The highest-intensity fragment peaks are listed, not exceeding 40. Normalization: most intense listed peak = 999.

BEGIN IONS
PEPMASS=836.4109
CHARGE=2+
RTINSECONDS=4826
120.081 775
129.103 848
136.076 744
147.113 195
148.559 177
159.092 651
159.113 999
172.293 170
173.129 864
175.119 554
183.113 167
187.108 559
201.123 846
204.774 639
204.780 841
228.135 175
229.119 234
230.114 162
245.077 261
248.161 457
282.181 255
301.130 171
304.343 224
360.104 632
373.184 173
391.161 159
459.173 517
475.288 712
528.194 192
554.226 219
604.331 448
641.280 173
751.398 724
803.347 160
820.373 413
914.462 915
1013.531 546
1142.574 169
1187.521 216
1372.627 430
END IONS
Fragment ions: 147.113 is y1; 248.161 is y2; 475.288 is y4; 604.331 is y5; 751.398 is y6; 914.462 is y7; 1013.531 is y8; 1142.574 is y9; 1372.627 is y11; 201.123 is b2; 129.103 is y1-H2O; 183.113 is b2-H2O; 282.181 is b3-H2O; 641.280 is b6-H2O; 173.129 is a2; 159.113 is internal SV-CO; 187.108 is internal SV; 228.135 is internal NL; 229.119 is internal EV; 245.077 is internal DE; 360.104 is internal DDE; 391.161 is internal FEN; 459.173 is internal VDDE; 554.226 is internal YFEN; 120.081 is imm(F); 136.076 is imm(Y)
Proposed sequence: LSVDDEVYFENLTK (very high)
Error: +2.0 ppm
Bonds covered: 10 of 13
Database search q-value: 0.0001
Measured neutral mass: 1670.807 Da
Order not shown by the fragments: L1-S2, N11-L12

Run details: The enzyme used for digestion was trypsin. Mass spectrometer used: Q Exactive.